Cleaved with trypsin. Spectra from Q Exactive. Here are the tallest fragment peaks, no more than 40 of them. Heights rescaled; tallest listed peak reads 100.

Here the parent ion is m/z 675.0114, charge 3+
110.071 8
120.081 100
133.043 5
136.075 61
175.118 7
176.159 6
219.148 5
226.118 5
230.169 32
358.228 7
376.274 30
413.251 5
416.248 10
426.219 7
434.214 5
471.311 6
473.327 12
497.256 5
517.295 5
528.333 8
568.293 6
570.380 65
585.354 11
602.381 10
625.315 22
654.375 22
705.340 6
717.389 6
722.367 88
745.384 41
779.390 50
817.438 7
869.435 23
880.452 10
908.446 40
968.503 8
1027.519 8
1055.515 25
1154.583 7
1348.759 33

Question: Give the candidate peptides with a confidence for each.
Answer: (tmt)-QLGGC(cam)YFVFPGAAHNR
Probability correct: 0.99

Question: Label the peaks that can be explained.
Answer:
110.071,immonium H
120.081,immonium F
133.043,immonium C(cam)
136.075,immonium Y
175.118,y1
226.118,internal-PGA
230.169,intact tag
358.228,b1
426.219,y3
434.214,internal-PGAAH
471.311,b2
497.256,y4
528.333,b3
568.293,y5
585.354,b4
625.315,y6
705.340,y7-17
717.389,a5
722.367,y7
745.384,b5
869.435,y8
880.452,a6
908.446,b6
968.503,y9
1027.519,a7
1055.515,b7
1154.583,b8

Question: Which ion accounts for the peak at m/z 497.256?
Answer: It is y4 at m/z 497.256: the last 4 residues (AHNR), charge 1+.

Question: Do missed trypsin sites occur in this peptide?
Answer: None were missed.

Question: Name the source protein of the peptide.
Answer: Deoxynucleoside triphosphate triphosphohydrolase SAMHD1 (NEMVEDRAFT_v1g246030, A7SLH5), residues 155 to 170 (not unique: other genes encoding it, 2).